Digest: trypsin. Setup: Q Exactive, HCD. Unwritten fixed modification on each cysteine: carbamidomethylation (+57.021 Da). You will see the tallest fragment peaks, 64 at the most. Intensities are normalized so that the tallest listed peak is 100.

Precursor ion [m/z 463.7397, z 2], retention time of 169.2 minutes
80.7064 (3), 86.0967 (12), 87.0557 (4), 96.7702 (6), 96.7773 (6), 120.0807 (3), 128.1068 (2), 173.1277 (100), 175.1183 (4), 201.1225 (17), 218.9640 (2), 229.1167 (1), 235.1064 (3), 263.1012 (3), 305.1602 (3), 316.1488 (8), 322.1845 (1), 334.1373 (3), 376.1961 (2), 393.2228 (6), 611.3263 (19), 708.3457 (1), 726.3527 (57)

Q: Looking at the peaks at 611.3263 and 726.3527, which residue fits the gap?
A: They sit 115.0264 apart, and that matches aspartate (D) (residue mass 115.0269).

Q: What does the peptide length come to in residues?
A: Its length is 8 residues.

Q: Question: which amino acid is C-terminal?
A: R, that is, arginine.

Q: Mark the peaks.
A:
173.13,a2
726.35,y6
611.33,y5
201.12,b2
86.10,imm L/I
316.15,b3
393.22,y3
175.12,y1
120.08,imm F
235.11,int(DF-CO)
305.16,y2-NH3
334.14,int(DFA)
263.10,int(DF)
376.20,y3-NH3
708.35,y6-H2O
322.18,y2
229.12,int(ID)

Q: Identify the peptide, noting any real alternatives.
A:
1. SIDFAAFR | almost certain, 99%

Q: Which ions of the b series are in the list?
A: b2 and b3.

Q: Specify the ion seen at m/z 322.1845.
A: The ion y2 accounts for m/z 322.1845: the last 2 residues (FR), charge 1+.

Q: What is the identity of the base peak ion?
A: What appears at m/z 173.1277 is a2, namely the first 2 residues (SI), charge 1+, minus CO.